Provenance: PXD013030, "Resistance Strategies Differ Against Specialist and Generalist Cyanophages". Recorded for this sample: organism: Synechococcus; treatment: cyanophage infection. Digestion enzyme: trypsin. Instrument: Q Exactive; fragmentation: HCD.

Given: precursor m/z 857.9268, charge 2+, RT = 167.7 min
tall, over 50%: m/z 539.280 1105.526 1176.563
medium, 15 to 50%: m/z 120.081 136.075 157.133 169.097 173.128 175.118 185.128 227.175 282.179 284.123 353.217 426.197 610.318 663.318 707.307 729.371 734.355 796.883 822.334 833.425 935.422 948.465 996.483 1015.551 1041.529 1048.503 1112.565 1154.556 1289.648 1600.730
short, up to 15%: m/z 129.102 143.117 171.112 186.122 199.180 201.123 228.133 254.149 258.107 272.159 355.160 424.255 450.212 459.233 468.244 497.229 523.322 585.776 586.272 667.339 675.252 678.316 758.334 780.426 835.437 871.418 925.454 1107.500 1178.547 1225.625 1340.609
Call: AADPAIAGLIDQEQM[Oxidation]R
Match confidence: high
Mods: oxidation on M15; Theoretical neutral mass: 1713.8356 Da; Precursor error: +2.0 ppm; Cleavages seen: 11 of 15; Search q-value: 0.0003
Identified fragments: internal GL-CO 143.117; internal AI-CO 157.133; internal PA 169.097; internal GL 171.112; y1 175.118; internal AI 185.128; internal LI-CO 199.180; internal LI 227.175; b3 258.107; internal PAI 282.179; internal ADP 284.123; internal PAIA 353.217; b4 355.160; b5 426.197; y3 450.212; internal PAIAGL 523.322; b6 539.280; b7 610.318; b8 667.339; y5 707.307; y13²⁺ 729.371; b9 780.426; y6 822.334; y7-CH4SO 871.418; y7 935.422; y9-CH4SO 1041.529; y8 1048.503; y9 1105.526; y10-CH4SO 1112.565; y10 1176.563; y11 1289.648